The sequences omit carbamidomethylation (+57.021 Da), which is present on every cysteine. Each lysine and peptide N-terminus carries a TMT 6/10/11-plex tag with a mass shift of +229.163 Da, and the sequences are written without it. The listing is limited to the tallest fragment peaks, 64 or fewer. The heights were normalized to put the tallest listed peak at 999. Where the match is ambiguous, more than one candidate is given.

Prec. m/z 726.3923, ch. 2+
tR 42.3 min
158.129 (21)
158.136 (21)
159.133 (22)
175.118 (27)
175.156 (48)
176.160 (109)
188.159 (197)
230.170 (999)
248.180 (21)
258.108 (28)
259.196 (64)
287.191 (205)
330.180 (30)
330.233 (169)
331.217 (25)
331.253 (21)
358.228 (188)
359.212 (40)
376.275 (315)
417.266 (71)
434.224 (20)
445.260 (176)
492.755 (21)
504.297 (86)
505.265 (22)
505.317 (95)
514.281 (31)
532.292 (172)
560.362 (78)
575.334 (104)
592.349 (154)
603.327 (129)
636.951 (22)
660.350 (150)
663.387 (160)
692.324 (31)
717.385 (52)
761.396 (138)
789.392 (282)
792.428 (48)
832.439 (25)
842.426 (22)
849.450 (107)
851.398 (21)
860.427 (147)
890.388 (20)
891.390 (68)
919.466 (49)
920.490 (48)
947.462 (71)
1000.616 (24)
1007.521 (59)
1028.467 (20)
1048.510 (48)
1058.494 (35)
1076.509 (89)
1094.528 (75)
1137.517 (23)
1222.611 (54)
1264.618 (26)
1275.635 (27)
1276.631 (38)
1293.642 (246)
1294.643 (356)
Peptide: GASSAGEASEK
Match confidence: firm
PTMs: only the fixed ones; Formula: C54[13C]8H104N14[15N]2O23; Error: +2.1 ppm; Share of listed intensity explained: 72%; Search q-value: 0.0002; Protein: Splicing regulator ARVCF (ARVCF, O00192); Residues: 913-923; Species: Homo sapiens; Measured neutral mass: 1450.770 Da; Stretches of unproven order: none
Matched peaks: [(230.170, "tag ion"), (258.108, "int(AGE)"), (259.196, "a1+"), (287.191, "b1+"), (330.233, "a2+"), (358.228, "b2+"), (376.275, "y1+"), (417.266, "a3+"), (445.260, "b3+"), (504.297, "a4+"), (505.317, "y2+"), (514.281, "b4-H2O+"), (532.292, "b4+"), (575.334, "a5+"), (592.349, "y3+"), (603.327, "b5+"), (660.350, "b6+"), (663.387, "y4+"), (717.385, "parent-H2O++"), (761.396, "a7+"), (789.392, "b7+"), (792.428, "y5+"), (832.439, "a8+"), (842.426, "b8-H2O+"), (849.450, "y6+"), (860.427, "b8+"), (919.466, "a9+"), (920.490, "y7+"), (947.462, "b9+"), (1007.521, "y8+"), (1048.510, "a10+"), (1058.494, "b10-H2O+"), (1076.509, "b10+")]

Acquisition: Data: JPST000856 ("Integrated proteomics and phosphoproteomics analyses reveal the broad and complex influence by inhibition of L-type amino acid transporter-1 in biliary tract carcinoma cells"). Sampled organism(s): Homo sapiens. Sample conditions: strain: KKU-213; material: biliary tract cancer cells; extract: whole proteome. Peptides were generated by digestion with trypsin. The measurements were made on Q Exactive.